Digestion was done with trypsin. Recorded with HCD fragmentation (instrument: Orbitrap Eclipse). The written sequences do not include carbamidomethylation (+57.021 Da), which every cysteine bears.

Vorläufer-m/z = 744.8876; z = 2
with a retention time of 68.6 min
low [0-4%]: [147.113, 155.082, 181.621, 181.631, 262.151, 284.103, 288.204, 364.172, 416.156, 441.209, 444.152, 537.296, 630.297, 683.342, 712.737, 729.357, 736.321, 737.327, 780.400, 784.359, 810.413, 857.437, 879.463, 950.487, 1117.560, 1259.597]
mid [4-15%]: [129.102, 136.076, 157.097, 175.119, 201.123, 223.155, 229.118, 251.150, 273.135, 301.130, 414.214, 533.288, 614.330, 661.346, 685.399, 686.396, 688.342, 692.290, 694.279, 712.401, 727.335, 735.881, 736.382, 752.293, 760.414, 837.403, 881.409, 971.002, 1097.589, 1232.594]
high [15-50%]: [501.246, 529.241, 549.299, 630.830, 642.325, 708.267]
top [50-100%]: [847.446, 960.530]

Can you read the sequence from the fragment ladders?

Precursor: m/z 744.8876; charge: 2+; neutral mass: 1487.761 Da.

The y series goes from the C-terminus, and its starting value is water plus a proton (19.018):
y1 175.119: +156.101 = R
y2 288.204: +113.085 = L/I
y4 533.288: +245.084 = a gap that fits M + N (order open)
y5 661.346: +128.058 = Q
y6 760.414: +99.068 = V
y7 847.446: +87.032 = S
y8 960.530: +113.084 = L/I
y9 1097.589: +137.059 = H
From the final y ion to the full peptide (MH+): 391.18 = a gap, not read here

Reading from the N-terminal end, the b series starts at a proton (1.007):
b2 229.118: +228.111 = a gap that fits D + L/I, or E + V, or M + P (order open)
b4 529.241: +300.123 = a gap that fits H + Y, or N + W (order open)
b5 642.325: +113.084 = L/I
b6 729.357: +87.032 = S

Given the precursor mass, the b ion at 229.118 and the y ion at 1097.589 break bonds that are 163.07 apart: Y

Putting the steps together: {228.111}YHLSVQ{245.084}LR. This is not a full sequence. Each L may be isoleucine.

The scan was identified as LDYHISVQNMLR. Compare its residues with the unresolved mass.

LD accounts for the 228.111 gap (calc. 228.111).
NM accounts for the 245.084 gap (calc. 245.083).
The whole peptide comes to 1487.755 Da, against 1487.761 measured.

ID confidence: 99%
Matched peaks:
136.076	Y immonium
175.119	y(1)
201.123	a(2)
223.155	HI-CO internal
229.118	b(2)
251.150	HI internal
273.135	YH-CO internal
288.204	y(2)
301.130	YH internal
414.214	YHI internal
416.156	DYH internal
501.246	a(4)
529.241	b(4)
533.288	y(4)
549.299	y(9)++
614.330	a(5)
630.830	y(10)++
642.325	b(5)
661.346	y(5)
688.342	y(11)++
729.357	b(6)
735.881	prec-H2O++
736.382	prec-H2O++ M+1
760.414	y(6)
810.413	b(7)-H2O
847.446	y(7)
960.530	y(8)
1097.589	y(9)